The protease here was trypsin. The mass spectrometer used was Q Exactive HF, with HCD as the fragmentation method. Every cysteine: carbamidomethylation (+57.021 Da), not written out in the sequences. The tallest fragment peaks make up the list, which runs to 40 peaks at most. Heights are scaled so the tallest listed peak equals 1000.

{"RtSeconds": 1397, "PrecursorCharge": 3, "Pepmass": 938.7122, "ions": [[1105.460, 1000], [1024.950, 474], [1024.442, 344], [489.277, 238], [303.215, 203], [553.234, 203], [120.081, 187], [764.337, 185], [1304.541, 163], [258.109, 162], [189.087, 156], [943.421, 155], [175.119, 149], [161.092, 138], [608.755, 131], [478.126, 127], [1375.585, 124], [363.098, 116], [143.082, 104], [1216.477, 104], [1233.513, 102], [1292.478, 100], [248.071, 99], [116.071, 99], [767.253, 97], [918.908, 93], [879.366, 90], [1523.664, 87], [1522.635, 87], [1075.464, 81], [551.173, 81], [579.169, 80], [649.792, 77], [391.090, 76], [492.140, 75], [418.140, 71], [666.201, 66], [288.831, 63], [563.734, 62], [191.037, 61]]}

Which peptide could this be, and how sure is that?
1) STSCDDTPDGAGGAFAAQPEDCDGEKR 0.99

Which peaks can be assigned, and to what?
120.081: imm F, 143.082: internal AA, 161.092: a2, 175.119: y1, 189.087: b2, 248.071: internal SC, 258.109: b3-H2O, 303.215: y2, 363.098: internal SCD, 391.090: internal CDD, 418.140: b4-H2O, 478.126: internal SCDD, 489.277: y4, 492.140: internal CDDT, 551.173: b5, 553.234: y9^2, 608.755: y10-NH3^2, 666.201: b6, 764.337: y6, 767.253: b7, 879.366: y7, 1024.442: y20^2, 1024.950: y20^2 13C, 1105.460: y9, 1216.477: y10-NH3, 1233.513: y10, 1292.478: b14, 1304.541: y11, 1375.585: y12, 1522.635: y13

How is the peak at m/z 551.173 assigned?
The signal at m/z 551.173 corresponds to b5, namely the first 5 residues (STSCD), charge 1+.

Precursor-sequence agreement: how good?
Error in ppm: +0.2 (calculated m/z 938.7120).

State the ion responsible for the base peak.
The peak at m/z 1105.460 belongs to y9, i.e. the last 9 residues (PEDCDGEKR), charge 1+.

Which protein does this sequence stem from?
Pericentrin (PCNT, O95613), residues 72 to 98.